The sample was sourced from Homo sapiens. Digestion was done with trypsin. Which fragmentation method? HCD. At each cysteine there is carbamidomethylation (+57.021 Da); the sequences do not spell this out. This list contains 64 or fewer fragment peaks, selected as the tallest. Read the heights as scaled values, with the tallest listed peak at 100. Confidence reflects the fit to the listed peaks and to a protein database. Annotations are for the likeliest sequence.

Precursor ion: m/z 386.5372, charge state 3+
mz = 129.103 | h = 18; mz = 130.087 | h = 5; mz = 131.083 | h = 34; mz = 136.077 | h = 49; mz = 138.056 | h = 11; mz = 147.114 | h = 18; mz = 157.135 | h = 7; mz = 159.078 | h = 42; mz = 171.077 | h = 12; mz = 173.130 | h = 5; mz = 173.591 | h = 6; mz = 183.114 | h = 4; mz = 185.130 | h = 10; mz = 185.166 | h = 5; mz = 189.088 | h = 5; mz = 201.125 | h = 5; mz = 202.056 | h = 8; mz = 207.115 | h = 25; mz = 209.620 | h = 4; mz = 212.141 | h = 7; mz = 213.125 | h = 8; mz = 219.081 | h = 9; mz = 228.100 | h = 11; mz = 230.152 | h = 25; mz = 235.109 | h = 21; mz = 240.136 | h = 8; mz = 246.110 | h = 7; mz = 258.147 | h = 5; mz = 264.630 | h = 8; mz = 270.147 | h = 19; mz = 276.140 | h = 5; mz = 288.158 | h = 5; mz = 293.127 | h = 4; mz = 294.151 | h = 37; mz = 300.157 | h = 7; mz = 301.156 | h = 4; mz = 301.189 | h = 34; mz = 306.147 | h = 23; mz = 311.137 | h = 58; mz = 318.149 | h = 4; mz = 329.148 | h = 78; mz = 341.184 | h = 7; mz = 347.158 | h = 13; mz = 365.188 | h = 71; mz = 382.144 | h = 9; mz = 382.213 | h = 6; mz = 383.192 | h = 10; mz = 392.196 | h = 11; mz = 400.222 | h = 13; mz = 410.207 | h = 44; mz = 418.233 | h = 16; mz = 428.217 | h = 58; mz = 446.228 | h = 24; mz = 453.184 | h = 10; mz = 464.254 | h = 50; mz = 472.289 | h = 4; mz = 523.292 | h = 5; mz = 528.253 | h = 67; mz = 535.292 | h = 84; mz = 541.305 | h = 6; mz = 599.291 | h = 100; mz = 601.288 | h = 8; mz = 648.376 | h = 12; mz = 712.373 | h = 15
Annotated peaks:
147.114,y1+
294.151,y2+
365.188,y3+
528.253,y4+
264.630,y4++
599.291,y5+
712.373,y6+
159.078,b2+
246.110,b3+
347.158,b4+
446.228,b5+
129.103,y1-H2O+
130.087,y1-NH3+
230.152,y2-CH4SO+
276.140,y2-H2O+
301.189,y3-CH4SO+
464.254,y4-CH4SO+
535.292,y5-CH4SO+
648.376,y6-CH4SO+
228.100,b3-H2O+
329.148,b4-H2O+
428.217,b5-H2O+
541.305,b6-H2O+
131.083,a2+
418.233,a5+
157.135,int IA-CO
171.077,int ST-H2O
173.130,int TV-CO
183.114,int TV-H2O
185.130,int IA
189.088,int ST
201.125,int TV
207.115,int AY-CO
219.081,int AM[Oxidation]
235.109,int AY
270.147,int STV-H2O
288.158,int STV
306.147,int AYA
382.144,int YAM[Oxidation]
453.184,int AYAM[Oxidation]
136.077,immonium Y
Candidate: SASTVIAYAM[Oxidation]K [0.99]
Modified residues: oxidation on M10
Calculated mass: 1156.5798 Da
Error: +8.6 ppm
Matched intensity: 81%
Cleavages seen: 9 of 10
Precursor neutral mass: 1156.590 Da
Order taken from the database: S1-A2